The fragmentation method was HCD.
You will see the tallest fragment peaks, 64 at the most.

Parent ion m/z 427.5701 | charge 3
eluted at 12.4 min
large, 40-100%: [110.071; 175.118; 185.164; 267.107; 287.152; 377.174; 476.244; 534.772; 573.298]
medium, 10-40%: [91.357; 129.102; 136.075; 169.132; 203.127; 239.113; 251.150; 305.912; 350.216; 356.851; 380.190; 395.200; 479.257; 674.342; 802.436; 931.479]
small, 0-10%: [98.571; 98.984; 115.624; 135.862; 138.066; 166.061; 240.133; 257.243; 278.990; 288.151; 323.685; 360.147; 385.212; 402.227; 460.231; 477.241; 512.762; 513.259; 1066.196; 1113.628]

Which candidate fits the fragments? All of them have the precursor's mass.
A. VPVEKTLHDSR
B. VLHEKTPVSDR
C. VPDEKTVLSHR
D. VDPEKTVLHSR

The answer is B, VLHEKTPVSDR. For the b and y ions, the match counts are 2 for A, 12 for B, 2 for C and 2 for D.

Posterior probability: 99%
Peaks accounted for: {"573.298": "y5", "110.071": "H immonium", "377.174": "y3", "175.118": "y1", "185.164": "a2", "476.244": "y4", "267.107": "internal HE", "287.152": "y5(2+)", "534.772": "y9(2+)", "251.150": "internal LH", "931.479": "y8", "802.436": "y7", "350.216": "b3", "674.342": "y6", "356.851": "y9(3+)", "395.200": "internal HEK", "380.190": "internal LHE", "239.113": "internal HE-28", "479.257": "b4", "360.147": "y3-17", "240.133": "b4(2+)"}